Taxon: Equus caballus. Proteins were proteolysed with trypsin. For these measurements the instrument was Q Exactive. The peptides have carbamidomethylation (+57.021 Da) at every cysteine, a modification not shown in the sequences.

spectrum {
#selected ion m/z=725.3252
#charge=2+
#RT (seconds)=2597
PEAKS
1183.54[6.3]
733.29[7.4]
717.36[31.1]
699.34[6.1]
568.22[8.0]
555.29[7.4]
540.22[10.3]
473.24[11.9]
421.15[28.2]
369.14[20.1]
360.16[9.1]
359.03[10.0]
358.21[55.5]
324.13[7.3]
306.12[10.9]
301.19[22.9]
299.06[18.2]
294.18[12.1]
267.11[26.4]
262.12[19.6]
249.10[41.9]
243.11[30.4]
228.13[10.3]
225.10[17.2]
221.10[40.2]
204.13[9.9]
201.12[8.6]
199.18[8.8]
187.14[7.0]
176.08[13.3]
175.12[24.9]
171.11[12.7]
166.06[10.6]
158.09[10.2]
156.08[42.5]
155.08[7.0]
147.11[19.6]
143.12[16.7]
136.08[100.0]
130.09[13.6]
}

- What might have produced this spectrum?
  EHGDFFPFDGPGK
ID confidence: very strong

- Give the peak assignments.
  - y1, 147.11
- y2, 204.13
- y3, 301.19
- y4, 358.21
- y5, 473.24
- y7, 717.36
- y11, 1183.54
- b2, 267.11
- b3, 324.13
- b6, 733.29
- y1-NH3, 130.09
- y7-H2O, 699.34
- b2-H2O, 249.10
- b3-H2O, 306.12
- b4-H2O, 421.15
- b5-H2O, 568.22
- internal PFD, 360.16

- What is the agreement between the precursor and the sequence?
  Calculation gives m/z 725.3253, hence an error of -0.2 ppm.

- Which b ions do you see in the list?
  b2, b3 and b6.

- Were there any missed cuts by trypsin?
  No.

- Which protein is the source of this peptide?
  Stromelysin-1 (MMP3, Q28397), residues 167 to 179.